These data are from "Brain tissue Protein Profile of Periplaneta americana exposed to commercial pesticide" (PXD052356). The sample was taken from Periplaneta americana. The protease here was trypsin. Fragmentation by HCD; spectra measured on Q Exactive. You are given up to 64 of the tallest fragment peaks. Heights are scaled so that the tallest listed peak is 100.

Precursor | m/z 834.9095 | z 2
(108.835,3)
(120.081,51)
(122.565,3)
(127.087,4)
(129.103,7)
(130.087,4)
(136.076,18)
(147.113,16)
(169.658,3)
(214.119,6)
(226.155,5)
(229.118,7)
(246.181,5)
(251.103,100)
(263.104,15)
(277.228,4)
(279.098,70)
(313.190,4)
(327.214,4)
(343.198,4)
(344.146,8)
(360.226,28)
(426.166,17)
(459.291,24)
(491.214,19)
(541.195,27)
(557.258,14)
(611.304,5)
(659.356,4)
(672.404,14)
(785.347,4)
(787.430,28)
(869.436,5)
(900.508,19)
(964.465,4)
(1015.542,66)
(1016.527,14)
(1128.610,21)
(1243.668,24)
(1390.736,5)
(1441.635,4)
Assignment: DYFDIDLDNVVNVK (very strong, 99%)
Modifications: none | Elemental formula: C75H113N17O26 | Precursor error: +0.1 ppm | Bonds covered: 11 of 13 | Source protein: Hexamerin (ANN_14361, A0ABQ8SW43) | Species: Periplaneta americana | Measured neutral mass: 1667.804 Da | Residues the ladder does not order: D1-Y2, N9-V10
Peaks accounted for: {"imm(F)": 120.081, "y1-H2O": 129.103, "y1-NH3": 130.087, "imm(Y)": 136.076, "y1": 147.113, "int. NV": 214.119, "int. DI": 229.118, "y2": 246.181, "a2": 251.103, "int. FD": 263.104, "b2": 279.098, "y3-NH3": 343.198, "int. DID": 344.146, "y3": 360.226, "b3": 426.166, "y4": 459.291, "int. FDID": 491.214, "b4": 541.195, "y6": 672.404, "y7": 787.430, "y8": 900.508, "y9": 1015.542, "y10": 1128.610, "y11": 1243.668, "y12": 1390.736}